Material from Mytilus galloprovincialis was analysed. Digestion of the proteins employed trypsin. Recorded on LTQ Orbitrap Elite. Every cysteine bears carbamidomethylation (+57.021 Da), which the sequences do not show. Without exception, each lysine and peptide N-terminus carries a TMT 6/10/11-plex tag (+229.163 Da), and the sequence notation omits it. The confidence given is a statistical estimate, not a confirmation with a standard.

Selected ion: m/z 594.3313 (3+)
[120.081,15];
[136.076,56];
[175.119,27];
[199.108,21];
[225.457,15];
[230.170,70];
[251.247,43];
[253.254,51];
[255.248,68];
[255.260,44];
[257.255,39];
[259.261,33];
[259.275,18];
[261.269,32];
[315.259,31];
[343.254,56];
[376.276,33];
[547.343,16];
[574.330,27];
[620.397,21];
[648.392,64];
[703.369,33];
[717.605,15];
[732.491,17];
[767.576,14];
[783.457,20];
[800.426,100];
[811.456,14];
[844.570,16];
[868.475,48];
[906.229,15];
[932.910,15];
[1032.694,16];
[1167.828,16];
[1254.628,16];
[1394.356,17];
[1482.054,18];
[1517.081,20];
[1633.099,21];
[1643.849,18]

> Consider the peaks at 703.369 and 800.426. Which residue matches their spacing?
Spacing 97.057 -> proline (P), residue mass 97.053.

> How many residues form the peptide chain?
It has 14 residues.

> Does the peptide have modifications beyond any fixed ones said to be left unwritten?
No, none to report.

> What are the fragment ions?
mz,ion
120.081,imm. F
136.076,imm. Y
175.119,y1
230.170,tag ion
315.259,a1
343.254,b1
547.343,b3
574.330,y5
620.397,a4
648.392,b4
703.369,y6
783.457,a5
800.426,y7
811.456,b5
868.475,b6

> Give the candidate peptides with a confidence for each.
LFGTYGIPETNALR
Confidence: secure
Alternative assignments: none